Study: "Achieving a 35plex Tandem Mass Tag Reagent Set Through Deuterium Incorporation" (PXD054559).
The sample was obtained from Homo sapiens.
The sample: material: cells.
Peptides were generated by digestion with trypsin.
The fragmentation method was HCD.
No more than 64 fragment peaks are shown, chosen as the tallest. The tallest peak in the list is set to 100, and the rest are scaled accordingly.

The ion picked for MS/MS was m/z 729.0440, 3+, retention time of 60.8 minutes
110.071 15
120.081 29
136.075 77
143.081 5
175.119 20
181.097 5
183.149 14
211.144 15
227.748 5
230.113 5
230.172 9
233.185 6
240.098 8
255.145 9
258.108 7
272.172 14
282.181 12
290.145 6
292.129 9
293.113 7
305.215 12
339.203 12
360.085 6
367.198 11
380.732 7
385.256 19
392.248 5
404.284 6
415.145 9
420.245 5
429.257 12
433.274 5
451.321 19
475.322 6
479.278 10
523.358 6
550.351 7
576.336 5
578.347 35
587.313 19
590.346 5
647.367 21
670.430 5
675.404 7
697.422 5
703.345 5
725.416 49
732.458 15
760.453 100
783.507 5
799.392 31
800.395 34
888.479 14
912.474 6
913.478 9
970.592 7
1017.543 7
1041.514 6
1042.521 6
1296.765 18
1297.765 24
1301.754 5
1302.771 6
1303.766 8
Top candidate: [TMTpro]-SSVFYQQELPDSDLPR
Conf.: high
Formula: C91[13C]7H150N22[15N]2O32 | Monoisotopic mass: 2184.1024 Da | Precursor error: +3.6 ppm | Share of listed intensity explained: 43% | Backbone bonds with an ion: 12 of 15 | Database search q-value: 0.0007 | From protein: Centrosome-associated protein ALMS1 (ALMS1, Q8TCU4) | Position in protein: 961-976 | Protein's organism: Homo sapiens | Observed mass: 2184.110 Da
Assigned peaks: 175.12 is y(1), 272.17 is y(2), 385.26 is y(3), 587.31 is y(5), 799.39 is y(7), 912.47 is y(8), 1041.51 is y(9), 392.25 is b(1), 479.28 is b(2), 578.35 is b(3), 725.42 is b(4), 888.48 is b(5), 255.15 is y(2)-NH3, 550.35 is a(3), 697.42 is a(4), 415.15 is internal-PDSD, 120.08 is imm(F), 136.08 is imm(Y), 305.22 is intact tag, 1042.52 is y(9) M+1